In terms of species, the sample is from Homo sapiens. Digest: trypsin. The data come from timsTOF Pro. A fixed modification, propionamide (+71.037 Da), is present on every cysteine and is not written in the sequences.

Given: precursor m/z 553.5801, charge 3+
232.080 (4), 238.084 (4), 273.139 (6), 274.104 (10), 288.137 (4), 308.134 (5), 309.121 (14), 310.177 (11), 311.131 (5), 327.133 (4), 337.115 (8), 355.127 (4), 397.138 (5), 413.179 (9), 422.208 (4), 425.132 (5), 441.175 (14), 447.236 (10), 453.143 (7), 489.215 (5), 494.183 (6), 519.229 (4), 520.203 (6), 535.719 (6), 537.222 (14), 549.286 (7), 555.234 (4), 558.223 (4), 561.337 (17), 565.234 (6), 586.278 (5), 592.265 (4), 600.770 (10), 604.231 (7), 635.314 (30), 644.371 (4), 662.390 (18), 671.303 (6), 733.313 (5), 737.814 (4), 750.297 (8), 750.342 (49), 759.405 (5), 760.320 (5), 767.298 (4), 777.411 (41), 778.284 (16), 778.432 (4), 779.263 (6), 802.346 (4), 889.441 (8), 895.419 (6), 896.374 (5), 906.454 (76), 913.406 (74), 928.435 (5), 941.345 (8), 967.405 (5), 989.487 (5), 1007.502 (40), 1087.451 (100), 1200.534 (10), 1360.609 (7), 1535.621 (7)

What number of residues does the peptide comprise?
14 residues in total.

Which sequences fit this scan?
NADGTICYDSTHYK, probability 99%

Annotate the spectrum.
[(274.104, "internal DGT"), (288.137, "internal IC"), (310.177, "y2"), (441.175, "b5-H2O"), (447.236, "y3"), (453.143, "internal CYD"), (535.719, "y8-NH3++"), (592.265, "y9-NH3++"), (600.770, "y9++"), (635.314, "y5"), (733.313, "y6-NH3"), (750.342, "y6"), (896.374, "y7-NH3"), (913.406, "y7"), (1087.451, "y8"), (1200.534, "y9")]

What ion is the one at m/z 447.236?
What appears at m/z 447.236 is y3, namely the last 3 residues (HYK), charge 1+.

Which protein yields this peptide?
Aldo-keto reductase family 1 member A1 (AKR1A1, P14550), residues 128 to 141.

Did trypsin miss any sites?
No missed sites.